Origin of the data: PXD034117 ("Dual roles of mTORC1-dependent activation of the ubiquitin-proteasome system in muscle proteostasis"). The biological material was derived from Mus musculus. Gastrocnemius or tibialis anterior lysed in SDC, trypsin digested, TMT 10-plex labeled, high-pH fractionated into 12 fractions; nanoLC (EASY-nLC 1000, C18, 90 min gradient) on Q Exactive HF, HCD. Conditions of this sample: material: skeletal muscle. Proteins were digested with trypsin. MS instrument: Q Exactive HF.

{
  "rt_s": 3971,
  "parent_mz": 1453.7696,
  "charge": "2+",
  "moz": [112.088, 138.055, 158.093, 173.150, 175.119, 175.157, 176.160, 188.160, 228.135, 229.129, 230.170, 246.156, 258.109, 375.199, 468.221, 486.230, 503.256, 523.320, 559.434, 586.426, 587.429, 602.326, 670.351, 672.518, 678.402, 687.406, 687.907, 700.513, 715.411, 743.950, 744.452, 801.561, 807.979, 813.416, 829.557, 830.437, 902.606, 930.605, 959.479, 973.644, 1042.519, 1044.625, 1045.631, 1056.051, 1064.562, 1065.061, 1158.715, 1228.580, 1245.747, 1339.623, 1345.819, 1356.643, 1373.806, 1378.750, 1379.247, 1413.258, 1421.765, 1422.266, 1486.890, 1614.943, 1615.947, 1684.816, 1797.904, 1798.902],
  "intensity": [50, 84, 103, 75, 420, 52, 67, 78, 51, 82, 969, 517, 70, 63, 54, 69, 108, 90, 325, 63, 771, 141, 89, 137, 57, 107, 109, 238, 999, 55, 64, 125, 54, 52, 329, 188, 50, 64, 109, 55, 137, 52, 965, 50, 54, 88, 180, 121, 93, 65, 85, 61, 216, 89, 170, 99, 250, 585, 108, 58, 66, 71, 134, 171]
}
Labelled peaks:
y6: 715.411
tag ion: 230.170
b5: 1045.631
b1: 587.429
p-CH4SO 2+ 13C: 1422.266
y2: 246.156
y1: 175.119
b3: 829.557
a1: 559.434
p-CH4SO 2+: 1421.765
b2: 700.513
b8: 1373.806
y7: 830.437
b6: 1158.715
y16-CH4SO 13C: 1798.902
y5: 602.326
y9-CH4SO: 1042.519
a2: 672.518
y16-CH4SO: 1797.904
a3: 801.561
y11-CH4SO: 1228.580
y8: 959.479
y4: 503.256
b9: 1486.890
y1-NH3: 158.093
b7: 1245.747
a8: 1345.819
y2-NH3: 229.129
y15-CH4SO: 1684.816
internal-QE: 258.109
y4-NH3: 486.230
b10 13C: 1615.947
b4: 930.605
y3: 375.199
y12-CH4SO: 1356.643
b10: 1614.943
b10 2+: 807.979
y7-NH3: 813.416
internal-VQ: 228.135
a4: 902.606
imm. R-NH3: 112.088
Best candidate: [+229.1629]-K[+229.1629]LETDISQIQGEM[+15.9949]EDIVQEAR
Confidence in the match: 99%
Other possibilities: -
Mods: a TMT 6/10/11-plex tag on the N-terminus, a TMT 6/10/11-plex tag on K1 and oxidation on M13
Calculated mass: 2905.5108 Da
Error: +4.7 ppm
Explained intensity: 84%
Cleavages seen: 18 of 20
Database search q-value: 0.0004
Neutral mass: 2905.525 Da
Stretches of unproven order: G11-M13